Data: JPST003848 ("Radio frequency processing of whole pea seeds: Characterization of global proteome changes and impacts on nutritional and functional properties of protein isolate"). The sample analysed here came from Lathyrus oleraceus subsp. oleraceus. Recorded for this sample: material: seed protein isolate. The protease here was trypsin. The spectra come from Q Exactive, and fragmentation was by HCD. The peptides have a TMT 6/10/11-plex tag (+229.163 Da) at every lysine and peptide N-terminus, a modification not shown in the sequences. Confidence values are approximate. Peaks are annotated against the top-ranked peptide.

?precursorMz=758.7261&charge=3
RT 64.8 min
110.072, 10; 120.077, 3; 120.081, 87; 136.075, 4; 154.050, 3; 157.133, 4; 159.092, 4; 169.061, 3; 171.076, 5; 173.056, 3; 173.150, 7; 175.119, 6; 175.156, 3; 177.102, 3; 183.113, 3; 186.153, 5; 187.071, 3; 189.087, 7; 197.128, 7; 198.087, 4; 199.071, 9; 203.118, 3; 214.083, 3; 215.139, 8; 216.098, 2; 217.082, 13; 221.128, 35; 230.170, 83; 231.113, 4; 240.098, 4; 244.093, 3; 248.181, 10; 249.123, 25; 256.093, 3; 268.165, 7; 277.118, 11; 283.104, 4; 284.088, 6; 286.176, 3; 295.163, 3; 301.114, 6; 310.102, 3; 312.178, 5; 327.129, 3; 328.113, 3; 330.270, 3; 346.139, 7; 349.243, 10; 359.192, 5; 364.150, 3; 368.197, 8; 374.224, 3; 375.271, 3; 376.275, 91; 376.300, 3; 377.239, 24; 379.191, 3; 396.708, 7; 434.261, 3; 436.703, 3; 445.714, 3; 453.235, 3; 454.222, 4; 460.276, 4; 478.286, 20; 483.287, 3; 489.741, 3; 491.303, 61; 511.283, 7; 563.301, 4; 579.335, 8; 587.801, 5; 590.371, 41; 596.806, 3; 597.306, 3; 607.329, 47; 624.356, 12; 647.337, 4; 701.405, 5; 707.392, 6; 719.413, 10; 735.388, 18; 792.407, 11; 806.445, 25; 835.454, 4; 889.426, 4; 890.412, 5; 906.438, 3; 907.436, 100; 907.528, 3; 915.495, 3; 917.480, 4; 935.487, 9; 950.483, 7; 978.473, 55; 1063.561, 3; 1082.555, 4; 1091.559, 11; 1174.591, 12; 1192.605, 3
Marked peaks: 376.275 -> y1; 491.303 -> y2; 590.371 -> y3; 719.413 -> y4; 806.445 -> y5; 935.487 -> y6; 1082.555 -> y7; 377.239 -> b1; 478.286 -> b2; 607.329 -> b3; 735.388 -> b4; 792.407 -> b5; 907.436 -> b6; 978.473 -> b7; 1091.559 -> b8; 1192.605 -> b9; 701.405 -> y4-H2O; 917.480 -> y6-H2O; 460.276 -> b2-H2O; 889.426 -> b6-H2O; 890.412 -> b6-NH3; 1174.591 -> b9-H2O; 349.243 -> a1; 579.335 -> a3; 707.392 -> a4; 950.483 -> a7; 1063.561 -> a8; 173.056 -> internal GD; 187.071 -> internal DA; 189.087 -> internal ES-CO; 197.128 -> internal LT-H2O; 199.071 -> internal ES-H2O; 215.139 -> internal LT; 217.082 -> internal ES; 221.128 -> internal TF-CO; 231.113 -> internal TF-H2O; 244.093 -> internal GDA; 249.123 -> internal TF; 268.165 -> internal ALT-H2O; 277.118 -> internal FE; 286.176 -> internal ALT; 301.114 -> internal QGD; 346.139 -> internal FES-H2O; 364.150 -> internal FES; 120.081 -> imm(F); 230.170 -> cleaved tag
Peptide: FTEQGDALTFESEVDK (98%)
PTMs: only the fixed ones
Theoretical neutral mass: 2273.1469 Da
Precursor error: +4.2 ppm
Intensity explained: 80%
Measured neutral mass: 2273.156 Da
Order not shown by the fragments: none